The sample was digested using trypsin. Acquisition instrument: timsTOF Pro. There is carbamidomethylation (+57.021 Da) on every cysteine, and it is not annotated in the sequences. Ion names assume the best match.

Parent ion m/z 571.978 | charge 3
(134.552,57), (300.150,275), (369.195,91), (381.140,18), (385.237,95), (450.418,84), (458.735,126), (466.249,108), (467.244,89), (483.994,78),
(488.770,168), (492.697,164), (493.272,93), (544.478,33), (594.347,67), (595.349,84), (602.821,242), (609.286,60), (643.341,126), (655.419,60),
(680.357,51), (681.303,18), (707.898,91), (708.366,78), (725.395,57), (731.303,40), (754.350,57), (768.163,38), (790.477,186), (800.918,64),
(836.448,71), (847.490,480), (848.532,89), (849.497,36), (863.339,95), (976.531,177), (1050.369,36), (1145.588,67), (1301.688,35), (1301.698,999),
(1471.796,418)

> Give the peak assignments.
300.150 is b3 | 369.195 is y3 | 466.249 is y4 | 488.770 is y9^2 | 594.347 is y5 | 602.821 is y11^2 | 609.286 is internal-PDIEGP | 707.898 is y13^2 | 790.477 is y7 | 800.918 is y15^2 | 847.490 is y8 | 976.531 is y9 | 1301.698 is y12 | 1471.796 is y14

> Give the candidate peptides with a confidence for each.
- IEGLPDIEGPVKPGHR - 0.99

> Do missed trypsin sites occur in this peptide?
None were missed.

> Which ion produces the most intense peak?
The peak at m/z 1301.698 is the ion y12, which here means the last 12 residues (PDIEGPVKPGHR), charge 1+.

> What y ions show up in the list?
y3, y4, y5, y7, y8, y9, y11, y12, y13, y14 and y15.